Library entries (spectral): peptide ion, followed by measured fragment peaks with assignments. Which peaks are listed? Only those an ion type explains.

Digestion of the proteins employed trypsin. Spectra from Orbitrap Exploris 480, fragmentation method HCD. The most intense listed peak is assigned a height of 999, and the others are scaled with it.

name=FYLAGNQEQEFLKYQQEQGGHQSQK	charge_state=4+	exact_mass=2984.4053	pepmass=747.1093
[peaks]
{101.071, 117}(immonium Q) {102.055, 58}(immonium E) {120.081, 608}(immonium F) {129.066, 35}(int. AG) {129.103, 194}(y1-H2O+) {130.087, 26}(y1-NH3+) {136.076, 528}(immonium Y) {147.113, 60}(y1+)
{157.134, 103}(int. LA-CO) {185.129, 93}(int. LA) {243.109, 36}(int. NQ) {249.160, 76}(int. YL-CO) {258.108, 48}(int. QE) {277.154, 45}(int. YL) {283.144, 999}(a2+) {311.139, 686}(b2+)
{348.193, 26}(int. YLA) {362.204, 66}(y3+) {424.223, 169}(b3+) {490.262, 48}(y4+) {495.260, 41}(b4+) {619.285, 31}(y11-NH3++) {627.323, 29}(y5+) {627.798, 28}(y11++)
{684.345, 38}(y6+) {709.329, 80}(y12++) {731.356, 30}(y18+++) {741.366, 180}(y7+) {773.375, 126}(y13++) {774.041, 37}(y19+++) {829.917, 96}(y14++) {852.393, 47}(y8-NH3+)
{854.749, 153}(y22+++) {869.424, 84}(y8+) {892.432, 139}(y23+++) {892.765, 378}(y23+++ isotope) {894.941, 27}(y15-NH3++) {903.453, 145}(y15++) {958.963, 30}(y16-H2O++) {959.465, 66}(y16-NH3++)
{967.973, 155}(y16++) {998.466, 89}(y9+) {1023.490, 132}(y17-NH3++) {1032.006, 154}(y17++) {1033.476, 31}(b9-H2O+) {1087.527, 51}(y18-H2O++) {1088.016, 77}(y18-NH3++) {1096.531, 184}(y18++)
{1109.504, 34}(y10-NH3+) {1126.527, 53}(y10+) {1152.045, 50}(y19-NH3++) {1160.556, 49}(y19++) {1246.088, 35}(y21++) {1246.582, 103}(y21++ isotope) {1254.580, 26}(y11+) {1417.652, 38}(y12+)
$$$$
Match probability: 0.99

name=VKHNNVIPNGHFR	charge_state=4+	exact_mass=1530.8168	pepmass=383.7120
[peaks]
{110.072, 200}(immonium H) {112.088, 24}(immonium R-NH3) {120.081, 66}(immonium F) {175.119, 94}(y1+) {184.108, 21}(int. PN-CO) {186.124, 32}(int. NV-CO) {212.103, 96}(int. PN) {214.120, 27}(int. NV)
{229.093, 21}(int. NN) {230.127, 69}(y3++) {243.127, 35}(y6+++) {258.638, 39}(y4++) {269.126, 31}(int. PNG) {288.648, 85}(b5-NH3++) {297.162, 116}(b5++) {307.148, 28}(y5-NH3++)
{315.662, 65}(y5++) {322.189, 137}(y2+) {338.184, 69}(b6-NH3++) {346.698, 152}(b6++) {355.671, 264}(y6-NH3++) {364.186, 999}(y6++) {366.155, 28}(int. HNN) {379.458, 59}(prec-NH3++++)
{379.711, 41}(prec-NH3++++ isotope) {403.241, 48}(b7++) {420.727, 138}(y7++) {459.247, 51}(y3+) {465.222, 58}(int. HNNV) {478.257, 33}(y12+++) {478.593, 33}(y12+++ isotope) {479.275, 27}(b4+)
{494.249, 25}(int. KHNN) {516.269, 191}(y4+) {576.290, 107}(b5-NH3+) {593.316, 141}(b5+) {613.287, 47}(y5-NH3+) {630.311, 335}(y5+) {675.353, 53}(b6-NH3+) {692.384, 90}(b6+)
{710.335, 85}(y6-NH3+) {727.364, 453}(y6+)
$$$$
Match probability: 0.99

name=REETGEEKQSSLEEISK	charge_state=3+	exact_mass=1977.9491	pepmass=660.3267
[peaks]
{101.071, 213}(immonium Q) {102.055, 298}(immonium E) {129.102, 999}(y1-H2O+) {130.087, 114}(y1-NH3+) {147.113, 248}(y1+) {201.124, 36}(int. SL) {216.134, 84}(y2-H2O+) {234.145, 413}(y2+)
{240.134, 182}(int. EK-H2O) {241.081, 48}(int. EE-H2O) {258.145, 63}(int. EK) {259.091, 47}(int. EE) {347.230, 132}(y3+) {415.192, 70}(b3+) {476.272, 91}(y4+) {501.758, 130}(y9-H2O++)
{510.767, 54}(y9++) {516.243, 69}(b4+) {535.249, 293}(b9-H2O++) {544.254, 347}(b9++) {573.267, 88}(b5+) {574.812, 130}(y10++) {587.771, 156}(b10++) {605.316, 119}(y5+)
{622.288, 48}(b11-H2O++) {622.780, 39}(b11-NH3++) {630.820, 53}(y11-NH3++) {639.332, 162}(y11++) {654.323, 393}(prec-H2O+++) {654.652, 802}(prec-NH3+++) {674.313, 68}(a6+) {678.826, 39}(b12-H2O++)
{687.831, 47}(b12++) {702.306, 516}(b6+) {718.402, 113}(y6+) {743.343, 39}(b13-H2O++) {752.352, 133}(b13++) {805.432, 264}(y7+) {807.870, 56}(b14-H2O++) {808.363, 73}(b14-NH3++)
{813.343, 59}(b7-H2O+) {816.872, 273}(b14++) {831.349, 764}(b7+) {864.901, 43}(b15-NH3++) {873.412, 135}(b15++) {892.463, 704}(y8+) {908.420, 42}(b16-NH3++) {916.928, 85}(b16++)
{942.416, 40}(b8-NH3+) {959.445, 408}(b8+) {1002.506, 56}(y9-H2O+) {1003.498, 163}(y9-NH3+) {1020.522, 419}(y9+)
$$$$
Match probability: 0.99

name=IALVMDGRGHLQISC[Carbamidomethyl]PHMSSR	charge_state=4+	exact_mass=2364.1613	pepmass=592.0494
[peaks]
{101.071, 184}(immonium Q) {110.071, 258}(immonium H) {133.043, 98}(immonium C(cam)) {157.134, 654}(a2+) {175.119, 233}(y1+) {185.129, 999}(b2+) {298.213, 355}(b3+) {357.671, 181}(y6++)
{481.206, 134}(y8++) {546.021, 99}(y19++++) {574.951, 241}(y15+++) {613.288, 411}(y16+++) {637.341, 128}(b12-H2O++) {656.973, 879}(y17+++) {689.995, 619}(y18+++) {700.374, 207}(b7+)
{727.689, 476}(y19+++) {751.369, 323}(y20+++) {874.364, 119}(y7+) {919.435, 351}(y16++) {961.397, 268}(y8+) {984.956, 385}(y17++) {1034.501, 110}(y18++) {1074.487, 148}(y9+)
$$$$
Match probability: 0.99